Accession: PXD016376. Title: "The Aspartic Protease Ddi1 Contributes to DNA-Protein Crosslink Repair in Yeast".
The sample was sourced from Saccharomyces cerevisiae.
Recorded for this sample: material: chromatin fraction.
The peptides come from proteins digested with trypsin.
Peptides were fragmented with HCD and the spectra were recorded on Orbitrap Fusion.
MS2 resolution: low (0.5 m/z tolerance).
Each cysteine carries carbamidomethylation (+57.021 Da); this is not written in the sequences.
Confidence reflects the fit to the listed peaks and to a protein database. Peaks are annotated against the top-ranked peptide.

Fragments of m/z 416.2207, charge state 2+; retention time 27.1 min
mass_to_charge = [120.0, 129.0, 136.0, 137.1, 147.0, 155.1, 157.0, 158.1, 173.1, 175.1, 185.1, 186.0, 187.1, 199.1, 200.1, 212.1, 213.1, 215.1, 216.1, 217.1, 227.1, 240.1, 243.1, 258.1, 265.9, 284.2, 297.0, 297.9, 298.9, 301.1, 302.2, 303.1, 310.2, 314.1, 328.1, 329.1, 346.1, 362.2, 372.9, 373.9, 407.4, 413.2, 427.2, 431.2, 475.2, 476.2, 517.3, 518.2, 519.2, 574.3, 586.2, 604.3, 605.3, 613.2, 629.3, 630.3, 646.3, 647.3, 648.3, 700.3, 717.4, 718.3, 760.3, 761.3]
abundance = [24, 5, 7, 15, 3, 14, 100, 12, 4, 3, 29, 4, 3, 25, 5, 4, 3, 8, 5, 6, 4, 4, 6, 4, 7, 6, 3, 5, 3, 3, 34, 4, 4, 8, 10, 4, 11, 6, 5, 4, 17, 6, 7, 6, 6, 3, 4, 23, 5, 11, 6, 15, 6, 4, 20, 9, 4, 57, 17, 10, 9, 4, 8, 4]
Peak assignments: 120.0 (imm. F); 137.1 (y1-H2O); 155.1 (y1); 157.0 (a2); 185.1 (b2); 284.2 (y2-H2O); 302.2 (y2); 314.1 (b3); 407.4 (precursor-H2O²⁺); 413.2 (y3-H2O); 431.2 (y3); 518.2 (y4); 519.2 (y4+i); 629.3 (y5-H2O); 630.3 (y5-H2O+i); 647.3 (y5); 648.3 (y5+i); 760.3 (y6); 761.3 (y6+i)
Best candidate: ALESEFK[+8.0142]
Probability correct: 99%
Modifications: a heavy SILAC label on K7; Precursor mass error: +0.4 ppm; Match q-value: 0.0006; Source protein: Serine hydroxymethyltransferase, cytosolic (SHM2, P37291); Species: Saccharomyces cerevisiae; Neutral mass: 830.427 Da; Order not shown by the fragments: none